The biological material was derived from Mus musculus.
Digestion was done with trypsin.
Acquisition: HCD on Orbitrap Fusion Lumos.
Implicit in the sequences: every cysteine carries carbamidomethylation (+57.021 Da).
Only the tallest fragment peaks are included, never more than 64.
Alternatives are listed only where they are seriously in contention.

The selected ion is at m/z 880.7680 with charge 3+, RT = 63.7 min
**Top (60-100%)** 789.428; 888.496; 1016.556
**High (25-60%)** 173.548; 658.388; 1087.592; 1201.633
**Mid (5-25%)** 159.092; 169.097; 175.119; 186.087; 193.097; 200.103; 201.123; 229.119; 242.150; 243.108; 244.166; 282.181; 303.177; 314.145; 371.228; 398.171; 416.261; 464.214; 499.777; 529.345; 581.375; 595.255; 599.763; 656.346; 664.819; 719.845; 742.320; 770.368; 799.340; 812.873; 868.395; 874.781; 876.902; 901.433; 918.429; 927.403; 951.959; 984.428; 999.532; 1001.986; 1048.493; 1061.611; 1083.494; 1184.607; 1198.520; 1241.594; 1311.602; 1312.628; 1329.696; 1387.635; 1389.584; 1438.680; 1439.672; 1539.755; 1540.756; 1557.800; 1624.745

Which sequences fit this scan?
YKGDMFGQGVDLQNAQVMELLQR - 0.99

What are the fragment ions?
[(789.43, "y6"), (888.50, "y7"), (1016.56, "y8"), (1087.59, "y9"), (1201.63, "y10"), (658.39, "y5"), (1198.52, "b11"), (529.35, "y4"), (1439.67, "b13"), (927.40, "b8"), (1083.49, "b10"), (416.26, "y3"), (812.87, "b15++"), (1311.60, "b12"), (303.18, "y2"), (175.12, "y1"), (1329.70, "y11"), (999.53, "y8-NH3"), (742.32, "b6"), (984.43, "b9"), (876.90, "b16++"), (599.76, "b11++"), (1624.75, "b15"), (1184.61, "y10-NH3"), (1557.80, "y13"), (656.35, "y11-H2O++"), (200.10, "int. AQ"), (186.09, "int. GQ"), (499.78, "y8-H2O++"), (243.11, "int. QN"), (201.12, "int. DL-CO"), (799.34, "b7"), (868.40, "b16-NH3++"), (595.26, "b5"), (242.15, "int. LQ"), (314.15, "int. QNA"), (464.21, "b4"), (229.12, "int. DL")]

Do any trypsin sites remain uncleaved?
1 missed: after K2.

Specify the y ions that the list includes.
y1, y2, y3, y4, y5, y6, y7, y8, y9, y10, y11 and y13.

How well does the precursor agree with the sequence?
The computed m/z is 880.7685; the error is therefore -0.5 ppm.

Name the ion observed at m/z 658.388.
The m/z 658.388 peak is y5, meaning the last 5 residues (ELLQR), charge 1+.